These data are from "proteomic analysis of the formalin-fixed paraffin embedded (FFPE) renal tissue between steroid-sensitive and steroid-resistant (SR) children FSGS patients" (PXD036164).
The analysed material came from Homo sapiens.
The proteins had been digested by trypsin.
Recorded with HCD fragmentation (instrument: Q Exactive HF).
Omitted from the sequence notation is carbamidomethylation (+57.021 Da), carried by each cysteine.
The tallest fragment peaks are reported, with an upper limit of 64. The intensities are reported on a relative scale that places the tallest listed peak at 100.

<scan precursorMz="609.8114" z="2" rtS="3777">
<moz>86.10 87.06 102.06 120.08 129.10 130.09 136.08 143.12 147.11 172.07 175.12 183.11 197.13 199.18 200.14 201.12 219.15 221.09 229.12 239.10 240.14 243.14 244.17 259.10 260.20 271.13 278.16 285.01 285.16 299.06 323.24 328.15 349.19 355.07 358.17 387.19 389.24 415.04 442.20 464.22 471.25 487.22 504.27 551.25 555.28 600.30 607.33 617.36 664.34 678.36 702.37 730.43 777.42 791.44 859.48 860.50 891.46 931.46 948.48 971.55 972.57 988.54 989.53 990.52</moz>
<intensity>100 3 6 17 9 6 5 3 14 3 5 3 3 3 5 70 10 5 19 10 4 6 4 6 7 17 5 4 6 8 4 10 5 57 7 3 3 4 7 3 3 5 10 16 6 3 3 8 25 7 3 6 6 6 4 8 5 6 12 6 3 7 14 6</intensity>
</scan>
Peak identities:
86.10  imm. L/I
664.34  y6
271.13  b2
551.25  y5
147.11  y1
948.48  y9
328.15  b3
129.10  y1-H2O
442.20  b4
130.09  y1-NH3
777.42  y7
931.46  y9-NH3
243.14  a2
285.16  internal-IGN
555.28  b5
102.06  imm. E
278.16  y2
349.19  y3
891.46  y8
464.22  y4
87.06  imm. N
Putative peptide: [+27.9949]-EIGNIISDAMK (prob. 0.90)
Modifications: formylation on the N-terminus; Intensity explained: 42%; Backbone bonds with an ion: 9 of 10; Organism: Homo sapiens; Observed mass: 1217.608 Da